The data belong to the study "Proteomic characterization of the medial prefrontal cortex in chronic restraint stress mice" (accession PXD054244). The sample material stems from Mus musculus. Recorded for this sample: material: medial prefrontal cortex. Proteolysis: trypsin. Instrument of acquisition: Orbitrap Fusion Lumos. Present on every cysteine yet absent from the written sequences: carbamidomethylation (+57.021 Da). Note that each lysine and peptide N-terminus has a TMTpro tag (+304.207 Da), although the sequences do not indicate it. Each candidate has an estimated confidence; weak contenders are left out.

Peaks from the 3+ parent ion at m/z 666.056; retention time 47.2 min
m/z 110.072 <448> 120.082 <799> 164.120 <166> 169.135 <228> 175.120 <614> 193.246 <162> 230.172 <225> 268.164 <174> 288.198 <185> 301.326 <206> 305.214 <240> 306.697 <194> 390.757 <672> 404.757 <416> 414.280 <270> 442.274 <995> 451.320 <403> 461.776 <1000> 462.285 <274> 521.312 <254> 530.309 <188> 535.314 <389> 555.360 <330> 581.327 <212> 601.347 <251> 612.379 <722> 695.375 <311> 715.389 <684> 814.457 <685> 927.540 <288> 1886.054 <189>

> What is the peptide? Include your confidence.
HLGPVNFLVNAAGINR (99%)

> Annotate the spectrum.
b6++: 461.776
b1: 442.274
imm. F: 120.082
b3: 612.379
y8: 814.457
y7: 715.389
y1: 175.120
imm. H: 110.072
b5++: 404.757
b7++: 535.314
b2: 555.360
y9: 927.540
a1: 414.280
y6: 601.347
cleaved tag: 305.214
b3++: 306.697
y5: 530.309